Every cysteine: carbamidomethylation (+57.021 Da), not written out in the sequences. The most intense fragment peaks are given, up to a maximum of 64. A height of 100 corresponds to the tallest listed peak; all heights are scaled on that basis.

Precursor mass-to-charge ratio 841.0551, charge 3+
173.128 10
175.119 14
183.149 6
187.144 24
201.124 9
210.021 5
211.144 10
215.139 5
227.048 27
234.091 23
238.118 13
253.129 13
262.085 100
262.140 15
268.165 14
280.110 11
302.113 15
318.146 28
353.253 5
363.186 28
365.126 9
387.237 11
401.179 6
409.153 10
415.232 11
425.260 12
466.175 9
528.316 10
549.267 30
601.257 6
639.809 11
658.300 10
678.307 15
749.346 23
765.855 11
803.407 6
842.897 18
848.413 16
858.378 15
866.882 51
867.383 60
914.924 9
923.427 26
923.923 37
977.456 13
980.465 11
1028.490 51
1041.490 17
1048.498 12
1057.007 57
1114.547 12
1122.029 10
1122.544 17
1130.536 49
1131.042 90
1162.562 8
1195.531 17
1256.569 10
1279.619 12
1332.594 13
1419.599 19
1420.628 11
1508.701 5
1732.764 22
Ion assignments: 262.140 (y2 +DK); 363.186 (y3 +T); 549.267 (y4 +W); 678.307 (y5 +E); 749.346 (y6 +A); 848.413 (y7 +V); 977.456 (y8 +E); 1195.531 (y10 +SM); 1332.594 (y11 +H); 1732.764 (y15); 866.882 (y15++); 923.427 (y16++ +I); 1028.490 (y18++ +PL); 1057.007 (y19++ +G); 1130.536 (y20++ +F); 262.085 (b2 +TC); 409.153 (b3 +F); 466.175 (b4 +G); 1048.498 (y19-NH3++); 1122.029 (y20-NH3++); 658.300 (b6-H2O); 234.091 (a2); 183.149 (PL-CO internal); 211.144 (PL internal); 268.165 (GPL internal); 365.126 (CFG internal); 401.179 (GQQS internal); 415.232 (FGPL internal); 867.383 (y15++ isotope); 923.923 (y16++ isotope); 1131.042 (y20++ isotope)
Candidate sequences:
1. TCFGPLIGQQSHSMEVAEWTDK | very strong
Modifications: only the fixed ones
Chemical formula: C109H165N29O36S2
Precursor error: +0.8 ppm
Intensity explained: 67%
Bond coverage: 14 of 21
Protein: PR domain zinc finger protein 4 (PRDM4, Q9UKN5)
Residues: 437-458
Species: Homo sapiens

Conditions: In terms of species, the sample is from Homo sapiens. Recorded for this sample: strain: LoVo. Enzymatic digestion was performed using trypsin. Fragmentation mode: HCD.